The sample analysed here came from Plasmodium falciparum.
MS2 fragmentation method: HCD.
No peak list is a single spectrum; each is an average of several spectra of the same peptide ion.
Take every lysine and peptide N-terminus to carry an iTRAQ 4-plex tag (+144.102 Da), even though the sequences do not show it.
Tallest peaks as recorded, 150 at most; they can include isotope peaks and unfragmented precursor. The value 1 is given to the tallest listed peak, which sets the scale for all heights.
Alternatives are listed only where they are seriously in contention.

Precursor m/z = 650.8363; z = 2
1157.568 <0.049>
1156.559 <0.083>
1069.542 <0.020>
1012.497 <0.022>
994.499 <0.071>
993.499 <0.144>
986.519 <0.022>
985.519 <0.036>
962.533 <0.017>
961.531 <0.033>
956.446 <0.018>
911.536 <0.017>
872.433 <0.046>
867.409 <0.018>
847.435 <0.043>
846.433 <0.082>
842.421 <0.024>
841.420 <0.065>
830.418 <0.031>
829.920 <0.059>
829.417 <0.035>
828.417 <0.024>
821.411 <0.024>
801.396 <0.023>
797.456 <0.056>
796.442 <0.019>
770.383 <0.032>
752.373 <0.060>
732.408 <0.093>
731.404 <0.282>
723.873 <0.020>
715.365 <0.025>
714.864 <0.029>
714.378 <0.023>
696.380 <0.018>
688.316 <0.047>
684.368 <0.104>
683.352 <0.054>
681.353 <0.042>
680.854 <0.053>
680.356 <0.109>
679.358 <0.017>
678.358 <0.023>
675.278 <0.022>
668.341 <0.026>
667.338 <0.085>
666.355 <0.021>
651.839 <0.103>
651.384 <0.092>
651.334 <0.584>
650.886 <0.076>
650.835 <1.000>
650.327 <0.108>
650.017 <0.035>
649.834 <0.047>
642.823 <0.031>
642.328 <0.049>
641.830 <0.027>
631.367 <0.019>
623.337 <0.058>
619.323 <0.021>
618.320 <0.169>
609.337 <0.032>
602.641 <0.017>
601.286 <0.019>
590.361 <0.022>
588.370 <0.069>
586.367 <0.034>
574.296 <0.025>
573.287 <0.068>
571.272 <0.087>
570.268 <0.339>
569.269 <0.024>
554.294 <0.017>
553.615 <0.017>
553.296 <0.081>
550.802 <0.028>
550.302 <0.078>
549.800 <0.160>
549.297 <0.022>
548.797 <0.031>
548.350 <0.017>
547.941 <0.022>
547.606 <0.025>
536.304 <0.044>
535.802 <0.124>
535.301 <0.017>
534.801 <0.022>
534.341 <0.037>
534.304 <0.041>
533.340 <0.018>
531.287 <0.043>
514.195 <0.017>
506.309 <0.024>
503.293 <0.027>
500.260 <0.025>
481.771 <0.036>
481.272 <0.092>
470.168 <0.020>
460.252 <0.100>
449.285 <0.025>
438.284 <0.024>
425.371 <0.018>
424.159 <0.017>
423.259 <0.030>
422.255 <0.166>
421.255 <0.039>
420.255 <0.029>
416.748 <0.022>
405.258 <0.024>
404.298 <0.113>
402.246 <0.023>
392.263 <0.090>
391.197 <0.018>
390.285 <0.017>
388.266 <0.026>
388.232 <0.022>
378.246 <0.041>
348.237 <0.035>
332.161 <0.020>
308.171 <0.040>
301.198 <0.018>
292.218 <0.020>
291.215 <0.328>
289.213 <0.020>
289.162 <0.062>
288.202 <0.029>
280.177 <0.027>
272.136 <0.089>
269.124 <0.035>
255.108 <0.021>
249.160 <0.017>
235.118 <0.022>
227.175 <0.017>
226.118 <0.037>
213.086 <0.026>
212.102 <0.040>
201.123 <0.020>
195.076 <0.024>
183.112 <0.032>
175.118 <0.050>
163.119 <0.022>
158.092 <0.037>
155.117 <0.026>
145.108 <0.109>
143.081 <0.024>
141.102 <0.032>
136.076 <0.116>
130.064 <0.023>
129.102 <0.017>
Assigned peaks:
- 650.835: parent++
- 651.334: parent++ isotope
- 570.268: b3
- 731.404: y6
- 618.320: y5
- 993.499: y8
- 136.076: imm. Y
- 145.108: cleaved tag
- 651.839: parent++ 2nd isotope
- 732.408: y6 isotope
- 272.136: y2-NH3
- 571.272: b3 isotope
- 846.433: y7
- 994.499: y8 isotope
- 289.162: y2
- 752.373: b5-H2O
- 683.352: b4
- 175.118: y1
- 642.328: parent-NH3++
- 531.287: y4
- 847.435: y7 isotope
- 308.171: b1
- 158.092: y1-NH3
- 770.383: b5
- 642.823: parent-NH3++ isotope
- 641.830: parent-H2O++
- 280.177: a1
- 828.417: y7-H2O
- 714.378: y6-NH3
- 1012.497: b7
- 619.323: y5 isotope
- 601.286: y5-NH3
Proposed sequence: YFDLSIENR, probability 99%
Modified residues: only the fixed ones; Order taken from the database: I6-E7